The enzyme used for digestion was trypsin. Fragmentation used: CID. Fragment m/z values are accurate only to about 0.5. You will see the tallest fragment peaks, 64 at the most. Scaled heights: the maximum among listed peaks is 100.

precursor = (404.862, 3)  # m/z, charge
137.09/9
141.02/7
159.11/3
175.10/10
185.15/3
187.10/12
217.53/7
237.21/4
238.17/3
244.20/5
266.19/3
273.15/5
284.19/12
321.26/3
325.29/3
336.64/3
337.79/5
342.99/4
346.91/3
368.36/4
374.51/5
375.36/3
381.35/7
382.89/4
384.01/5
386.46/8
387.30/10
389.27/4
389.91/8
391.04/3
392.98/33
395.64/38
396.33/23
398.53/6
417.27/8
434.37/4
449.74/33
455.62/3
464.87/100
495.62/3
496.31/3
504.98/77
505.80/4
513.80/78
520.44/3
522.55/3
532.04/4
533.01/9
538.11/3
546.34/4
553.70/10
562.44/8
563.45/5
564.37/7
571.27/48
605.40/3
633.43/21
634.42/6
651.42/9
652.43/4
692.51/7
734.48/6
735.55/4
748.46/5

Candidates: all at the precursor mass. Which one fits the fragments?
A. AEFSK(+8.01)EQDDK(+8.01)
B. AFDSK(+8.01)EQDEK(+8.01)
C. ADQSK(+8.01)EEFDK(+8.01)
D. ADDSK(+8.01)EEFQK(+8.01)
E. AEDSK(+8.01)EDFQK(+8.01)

Answer: C, ADQSK(+8.01)EEFDK(+8.01). b and y ions with a match: 3 for A, 4 for B, 10 for C, 4 for D and 3 for E.

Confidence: 0.98
Marked peaks:
137.09 y1-H2O
159.11 a2
187.10 b2
417.27 y3
449.74 y7^2
504.98 y8-H2O^2
513.80 y8^2
546.34 y4
571.27 y9^2